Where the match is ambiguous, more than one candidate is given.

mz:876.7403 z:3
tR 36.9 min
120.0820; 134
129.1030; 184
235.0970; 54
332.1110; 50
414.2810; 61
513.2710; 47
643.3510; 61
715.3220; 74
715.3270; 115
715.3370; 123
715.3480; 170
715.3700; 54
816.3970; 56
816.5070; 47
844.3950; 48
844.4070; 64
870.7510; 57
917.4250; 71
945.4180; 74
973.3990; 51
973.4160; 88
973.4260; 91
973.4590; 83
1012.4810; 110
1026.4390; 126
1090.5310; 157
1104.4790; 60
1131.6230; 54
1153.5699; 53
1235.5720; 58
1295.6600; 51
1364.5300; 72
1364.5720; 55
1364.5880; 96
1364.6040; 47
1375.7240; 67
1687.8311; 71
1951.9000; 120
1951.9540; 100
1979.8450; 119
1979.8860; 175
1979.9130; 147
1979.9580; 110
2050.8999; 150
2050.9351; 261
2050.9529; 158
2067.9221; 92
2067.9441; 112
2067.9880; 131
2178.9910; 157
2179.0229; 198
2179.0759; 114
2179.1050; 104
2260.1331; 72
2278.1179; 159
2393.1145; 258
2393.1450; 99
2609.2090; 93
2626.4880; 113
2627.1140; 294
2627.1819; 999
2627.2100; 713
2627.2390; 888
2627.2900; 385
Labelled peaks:
- y2+, 235.0970
- b5+, 513.2710
- b7+, 715.3370
- b8+, 844.3950
- b9+, 973.4260
- b10+, 1104.4790
- b12+, 1364.5300
- b16++, 917.4250
- b18++, 1026.4390
- b19++, 1090.5310
- y3-H2O+, 332.1110
- y12-H2O+, 1375.7240
- a8+, 816.3970
- p-H2O+++, 870.7510
- imm(F), 120.0820
Candidate: (ac)-ARGSVSDEEMMELREAFAKVDTD
ID confidence: 90%
Mods: acetylation on the N-terminus; Matched intensity: 13%; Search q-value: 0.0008; Protein match: Plastin-2 (LCP1, P13796); Location: 2-24; Species: Homo sapiens; Residues whose order the peaks leave open: A1-V5, S6-D7, M11-E12, L13-A16, F17-A18, V20-D21, T22-D23

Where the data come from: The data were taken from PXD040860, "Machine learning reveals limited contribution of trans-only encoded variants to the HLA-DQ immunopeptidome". Derived from Homo sapiens. Sample details: run type: fraction series; strain: IHW09063; material: HLA-homozygous B lymphoblastoid cells; medium: RPMI with 15% fetal bovine serum and sodium pyruvate; extract: HLA-DQ-bound peptides (SPVL3 antibody affinity eluate); fraction: RP-HPLC fraction 25. The experiment did not involve protease digestion of the sample. MS instrument: TripleTOF 5600.